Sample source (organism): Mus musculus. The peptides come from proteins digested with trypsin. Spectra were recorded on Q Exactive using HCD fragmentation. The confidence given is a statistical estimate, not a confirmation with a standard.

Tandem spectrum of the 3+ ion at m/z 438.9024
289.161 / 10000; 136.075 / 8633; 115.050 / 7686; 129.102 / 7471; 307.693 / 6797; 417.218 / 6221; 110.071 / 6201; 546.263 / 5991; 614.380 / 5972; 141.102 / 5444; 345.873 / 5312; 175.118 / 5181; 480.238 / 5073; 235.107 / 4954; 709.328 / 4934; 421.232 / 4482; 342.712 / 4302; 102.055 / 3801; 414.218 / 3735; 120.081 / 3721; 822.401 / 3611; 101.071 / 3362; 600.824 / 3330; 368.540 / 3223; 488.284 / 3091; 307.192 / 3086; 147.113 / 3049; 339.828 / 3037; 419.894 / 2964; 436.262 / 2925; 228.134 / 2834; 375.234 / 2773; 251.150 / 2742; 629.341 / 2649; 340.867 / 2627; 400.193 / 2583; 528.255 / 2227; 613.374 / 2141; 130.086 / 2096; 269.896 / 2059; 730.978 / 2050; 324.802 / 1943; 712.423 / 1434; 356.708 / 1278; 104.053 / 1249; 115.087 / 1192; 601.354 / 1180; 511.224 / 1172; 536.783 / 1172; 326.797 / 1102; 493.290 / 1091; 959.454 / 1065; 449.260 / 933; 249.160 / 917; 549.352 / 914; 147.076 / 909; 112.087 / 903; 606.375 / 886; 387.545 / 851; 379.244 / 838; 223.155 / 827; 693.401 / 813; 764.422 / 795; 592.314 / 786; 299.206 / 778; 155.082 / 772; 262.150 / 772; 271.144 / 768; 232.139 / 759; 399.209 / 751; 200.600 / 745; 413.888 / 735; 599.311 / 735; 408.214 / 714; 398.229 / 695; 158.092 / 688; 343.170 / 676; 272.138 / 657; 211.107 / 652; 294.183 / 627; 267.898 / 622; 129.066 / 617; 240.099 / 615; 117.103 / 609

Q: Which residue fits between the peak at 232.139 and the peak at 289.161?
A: The gap amounts to 57.022; the matching residue is glycine (G) at residue mass 57.021.

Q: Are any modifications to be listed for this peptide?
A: Yes, the peptide carries a diglycine remnant of ubiquitin on K1.

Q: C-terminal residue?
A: Arginine [R].

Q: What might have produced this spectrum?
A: K[GG]LHLYEQGGR
Reliability: 0.99

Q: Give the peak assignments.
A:
ion	m/z
y1	175.118
y2	232.139
y3	289.161
y4	417.218
y5	546.263
y6	709.328
y7	822.401
y8	959.454
y8++	480.238
y9++	536.783
b3	493.290
b4	606.375
y1-NH3	158.092
y3-NH3	272.138
y4-H2O	399.209
y4-NH3	400.193
y4-NH3++	200.600
y5-H2O	528.255
imm. Q	101.071
imm. E	102.055
imm. H	110.071
imm. R-NH3	112.087
imm. Y	136.075

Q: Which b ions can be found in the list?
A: b3 and b4.

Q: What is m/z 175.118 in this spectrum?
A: Assignment for m/z 175.118: y1, i.e. the last residue (R), charge 1+.

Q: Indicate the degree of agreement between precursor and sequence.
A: We calculate m/z 438.9020, so the error is +1.0 ppm.

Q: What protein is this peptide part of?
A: Ubinuclein-1 (Ubn1, Q4G0F8), residues 431 to 440.